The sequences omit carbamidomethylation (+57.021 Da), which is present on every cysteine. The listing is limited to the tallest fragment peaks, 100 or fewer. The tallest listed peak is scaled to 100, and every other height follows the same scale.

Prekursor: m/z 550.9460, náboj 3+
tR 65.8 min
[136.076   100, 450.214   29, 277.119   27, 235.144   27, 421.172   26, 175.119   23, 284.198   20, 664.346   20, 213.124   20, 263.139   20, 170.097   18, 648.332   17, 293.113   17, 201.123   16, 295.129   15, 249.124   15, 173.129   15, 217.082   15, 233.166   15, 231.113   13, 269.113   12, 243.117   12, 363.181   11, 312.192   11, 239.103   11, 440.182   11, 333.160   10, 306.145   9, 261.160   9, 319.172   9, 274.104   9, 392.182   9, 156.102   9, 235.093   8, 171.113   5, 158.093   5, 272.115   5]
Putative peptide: VYEFLSTFITSGMR, good
Molecular formula: C76H115N17O22S | Error: +2.3 ppm | Cleavages seen: 6 of 13 | Species: Equus caballus | Neutral mass: 1649.816 Da | Order not fixed by the main ion series: V1-Y2, F4-F8, I9-T10, G12-M13
Labelled peaks: 136.076 -> imm. Y, 158.093 -> y1-17, 175.119 -> y1, 235.144 -> a2, 263.139 -> b2, 363.181 -> y3, 392.182 -> b3, 440.182 -> internal YEF, 450.214 -> y4, 664.346 -> y6

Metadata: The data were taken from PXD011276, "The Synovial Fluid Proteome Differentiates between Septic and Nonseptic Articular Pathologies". In terms of species, the sample is from Equus caballus. Sample details: material: synovial fluid; health: healthy; collection: post mortem, abattoir; extract: ProteoMiner low-abundance protein enrichment, on-bead tryptic digest. Protease for the digest: trypsin. For these measurements the instrument was Q Exactive.